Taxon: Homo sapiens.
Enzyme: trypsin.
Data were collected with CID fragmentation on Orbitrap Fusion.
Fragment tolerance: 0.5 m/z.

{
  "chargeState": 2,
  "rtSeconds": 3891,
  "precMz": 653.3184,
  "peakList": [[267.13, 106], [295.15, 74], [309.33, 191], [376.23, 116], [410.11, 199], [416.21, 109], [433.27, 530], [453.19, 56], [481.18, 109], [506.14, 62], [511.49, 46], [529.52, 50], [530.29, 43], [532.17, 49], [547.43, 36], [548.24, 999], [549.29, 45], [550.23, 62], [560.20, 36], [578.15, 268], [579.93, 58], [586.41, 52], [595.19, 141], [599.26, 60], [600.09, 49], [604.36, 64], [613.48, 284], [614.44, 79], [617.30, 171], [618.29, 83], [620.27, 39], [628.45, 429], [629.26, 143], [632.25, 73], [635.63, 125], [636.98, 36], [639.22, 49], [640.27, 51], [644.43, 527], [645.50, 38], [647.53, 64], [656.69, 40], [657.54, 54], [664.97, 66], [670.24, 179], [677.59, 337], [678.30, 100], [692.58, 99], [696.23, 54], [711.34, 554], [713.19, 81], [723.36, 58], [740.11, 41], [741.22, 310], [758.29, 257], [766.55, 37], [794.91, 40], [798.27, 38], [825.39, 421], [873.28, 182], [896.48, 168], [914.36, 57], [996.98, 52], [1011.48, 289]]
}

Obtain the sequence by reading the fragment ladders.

Neutral precursor mass: 1304.622 Da, from m/z 653.3184 at charge 2+.

y series, read from the C-terminus, beginning at water plus a proton (19.018):
y1 376.23: +357.21 = K(+229.16)
y2 433.27: +57.04 = G
y3 548.24: +114.97 = D
y4 711.34: +163.10 = Y
y5 825.39: +114.05 = N
y6 896.48: +71.09 = A
y7 1011.48: +115.00 = D
Subtract the last y ion from the whole peptide (MH+): 294.15 = maybe F + F, or F + M(+15.99), or M + Y, or M(+15.99) + M(+15.99); order not shown

The b series goes from the N-terminus, and its starting value is a proton (1.007):
b2 295.15: +294.14 = maybe F + F, or F + M(+15.99), or M + Y, or M(+15.99) + M(+15.99); order not shown
b3 410.11: +114.96 = D
b4 481.18: +71.07 = A
b5 595.19: +114.01 = N
b6 758.29: +163.10 = Y
b7 873.28: +114.99 = D
From the last b ion to the whole peptide (MH+, less water): 414.34 = maybe G + K(+229.16); order not shown

So far the sequence reads (294.14 Da)DANYDGK[TMT6plex], with masses in place of the unread parts.

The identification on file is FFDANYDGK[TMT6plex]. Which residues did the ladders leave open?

The gap of 294.14 is FF, calculated 294.137.
Its calculated mass is 1304.624 Da, and the precursor gives 1304.622.

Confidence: 99%
Ion assignments:
mz,ion
267.13,a2
295.15,b2
376.23,y1
410.11,b3
416.21,y2-NH3
433.27,y2
453.19,a4
481.18,b4
548.24,y3
549.29,y3 13C
578.15,b5-NH3
595.19,b5
644.43,precursor-H2O++
711.34,y4
741.22,b6-NH3
758.29,b6
825.39,y5
873.28,b7
896.48,y6
1011.48,y7